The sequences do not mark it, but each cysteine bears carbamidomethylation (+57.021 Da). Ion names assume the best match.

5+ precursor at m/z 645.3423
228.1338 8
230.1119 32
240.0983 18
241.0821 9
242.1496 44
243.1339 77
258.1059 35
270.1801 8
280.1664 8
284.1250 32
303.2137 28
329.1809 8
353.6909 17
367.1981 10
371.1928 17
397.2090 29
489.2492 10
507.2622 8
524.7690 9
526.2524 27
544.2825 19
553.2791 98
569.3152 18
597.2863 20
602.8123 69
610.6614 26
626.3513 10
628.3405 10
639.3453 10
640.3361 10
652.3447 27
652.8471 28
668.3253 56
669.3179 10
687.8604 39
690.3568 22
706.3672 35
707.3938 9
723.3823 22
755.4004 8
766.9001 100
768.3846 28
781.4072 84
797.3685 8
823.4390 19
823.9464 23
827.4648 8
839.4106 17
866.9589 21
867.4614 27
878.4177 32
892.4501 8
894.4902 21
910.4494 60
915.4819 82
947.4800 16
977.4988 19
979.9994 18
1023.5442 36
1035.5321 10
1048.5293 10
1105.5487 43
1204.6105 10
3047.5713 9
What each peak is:
m/z 228.1338: VGA internal
m/z 230.1119: SAA internal
m/z 240.0983: QE-H2O internal
m/z 242.1496: LQ internal
m/z 243.1339: b2
m/z 258.1059: QE internal
m/z 270.1801: AVV internal
m/z 284.1250: EPG internal
m/z 303.2137: y2
m/z 329.1809: SAAV internal
m/z 353.6909: y5²⁺
m/z 371.1928: LQE internal
m/z 397.2090: b4
m/z 489.2492: y8²⁺
m/z 524.7690: y9²⁺
m/z 526.2524: b5
m/z 544.2825: y10-H2O²⁺
m/z 553.2791: y10²⁺
m/z 569.3152: y4
m/z 597.2863: PGEIEA internal
m/z 602.8123: y11²⁺
m/z 610.6614: y18³⁺
m/z 639.3453: b6
m/z 652.3447: y12²⁺
m/z 652.8471: y12²⁺+i
m/z 687.8604: y13²⁺
m/z 706.3672: y5
m/z 723.3823: y14²⁺
m/z 766.9001: y15²⁺
m/z 768.3846: b7
m/z 823.4390: y16²⁺
m/z 823.9464: y16²⁺+i
m/z 839.4106: b8
m/z 866.9589: y17²⁺
m/z 867.4614: y17²⁺+i
m/z 878.4177: y7
m/z 892.4501: b9-H2O
m/z 910.4494: b9
m/z 915.4819: y18²⁺
m/z 977.4988: y8
m/z 979.9994: y19²⁺
m/z 1023.5442: b10
m/z 1035.5321: y20-NH3²⁺
m/z 1048.5293: y9
m/z 1105.5487: y10
m/z 1204.6105: y11
Best candidate: IEPGEIEAALLQEPSISAAVVGAVGDHHEKR
Match probability: 99%
PTMs: none
Elemental formula: C140H228N40O47
Share of listed intensity explained: 81%
Bonds covered: 24 of 30
Protein: Non-ribosomal peptide synthase/polyketide synthase (MXAN_4299, Q1D4E9)
Residues: 945-975
Precursor neutral mass: 3221.675 Da
Order not shown by the fragments: I1-E2, P3-G4, L11-Q12, G25-D26, H28-E29, K30-R31

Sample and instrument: organism=Myxococcus xanthus DK 1622. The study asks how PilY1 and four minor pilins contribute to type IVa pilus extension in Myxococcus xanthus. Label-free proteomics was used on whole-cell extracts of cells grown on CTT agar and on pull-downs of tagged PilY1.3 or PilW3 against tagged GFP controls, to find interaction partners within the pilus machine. The sample: strain: DK1622 derivative. The protease used was trypsin. Tandem mass spectra were obtained on Q Exactive.